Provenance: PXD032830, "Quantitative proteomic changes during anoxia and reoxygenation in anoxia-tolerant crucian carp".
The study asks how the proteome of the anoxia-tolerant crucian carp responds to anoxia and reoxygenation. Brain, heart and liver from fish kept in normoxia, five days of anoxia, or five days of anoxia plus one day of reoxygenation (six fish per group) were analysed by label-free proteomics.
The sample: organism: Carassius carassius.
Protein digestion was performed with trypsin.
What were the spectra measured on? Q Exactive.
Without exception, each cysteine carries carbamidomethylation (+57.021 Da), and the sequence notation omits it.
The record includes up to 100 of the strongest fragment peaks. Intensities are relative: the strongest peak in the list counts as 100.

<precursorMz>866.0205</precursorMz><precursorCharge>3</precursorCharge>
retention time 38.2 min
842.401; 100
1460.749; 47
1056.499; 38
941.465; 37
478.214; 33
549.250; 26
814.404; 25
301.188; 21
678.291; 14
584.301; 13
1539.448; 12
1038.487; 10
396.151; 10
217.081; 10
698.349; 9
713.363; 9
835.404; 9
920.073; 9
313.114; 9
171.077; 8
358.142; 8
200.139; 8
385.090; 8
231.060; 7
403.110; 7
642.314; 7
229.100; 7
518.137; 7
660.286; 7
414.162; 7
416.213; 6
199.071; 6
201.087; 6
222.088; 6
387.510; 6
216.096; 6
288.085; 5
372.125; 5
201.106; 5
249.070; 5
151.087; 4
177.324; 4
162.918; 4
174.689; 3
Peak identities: 199.071 (int TD-H2O), 200.139 (int AK), 201.087 (int AE), 217.081 (int TD), 231.060 (y2-H2O), 249.070 (y2), 301.188 (int AKT), 403.110 (int DGDD), 416.213 (int AKTD), 478.214 (y4), 549.250 (y5), 642.314 (b5), 660.286 (y6-H2O), 678.291 (y6), 713.363 (b6), 814.404 (a7), 842.401 (b7), 941.465 (b8), 1038.487 (b9-H2O), 1056.499 (b9)
Suggested sequence: LERENAEVDGDDDAEEMEAKTDD
Confidence: good
Elemental formula: C101H158N28O50S; Explained intensity: 65%; Stretches of unproven order: L1-N5, G10-M17, K20-T21